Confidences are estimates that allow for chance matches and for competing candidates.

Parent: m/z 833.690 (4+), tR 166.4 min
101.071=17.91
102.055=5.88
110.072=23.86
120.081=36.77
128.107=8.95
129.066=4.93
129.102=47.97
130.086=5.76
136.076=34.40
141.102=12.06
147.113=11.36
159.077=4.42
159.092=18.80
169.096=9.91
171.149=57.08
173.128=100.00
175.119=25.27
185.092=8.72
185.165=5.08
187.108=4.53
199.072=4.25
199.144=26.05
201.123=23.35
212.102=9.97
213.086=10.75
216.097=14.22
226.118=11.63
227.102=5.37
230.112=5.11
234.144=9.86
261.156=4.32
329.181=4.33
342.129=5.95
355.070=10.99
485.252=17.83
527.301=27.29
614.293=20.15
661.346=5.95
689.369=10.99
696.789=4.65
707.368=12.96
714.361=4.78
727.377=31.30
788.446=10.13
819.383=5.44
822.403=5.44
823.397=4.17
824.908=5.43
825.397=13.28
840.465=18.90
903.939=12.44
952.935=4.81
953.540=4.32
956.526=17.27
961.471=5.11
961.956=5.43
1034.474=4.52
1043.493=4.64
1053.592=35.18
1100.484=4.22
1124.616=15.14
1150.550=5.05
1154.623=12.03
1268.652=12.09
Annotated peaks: y1 at 147.113, y2 at 234.144, y6 at 689.369, y7 at 788.446, y9 at 956.526, y10 at 1053.592, y10^2 at 527.301, y11 at 1124.616, b2 at 201.123, b3 at 329.181, y1-H2O at 129.102, y1-NH3 at 130.086, a2 at 173.128, immonium Q at 101.071, immonium E at 102.055, immonium H at 110.072, immonium W at 159.092
Proposed peptides: {"SIQTPQSHGTLTAELWDNKVAPPAVLNDISK with an M+1 precursor": 0.85}
Mods: none
Molecular formula: C147H236N40O48
Calculated monoisotopic mass: 3329.7256 Da
Protein: Protein PRRC2C (PRRC2C, Q9Y520)
Location: 1977-2007
Protein's organism: Homo sapiens
Observed mass: 3330.731 Da (M+1 peak)
Order taken from the database: S1-I2, T4-V20, P23-A24, L26-I29

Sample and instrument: Sample origin: Homo sapiens. Recorded for this sample: material: primary fibroblasts; treatment: untreated control; extract: nuclear protein fraction; method: LC-MS/MS Q Exactive, data-dependent, label-free. Cleavage enzyme: trypsin. Method used for fragmentation: HCD.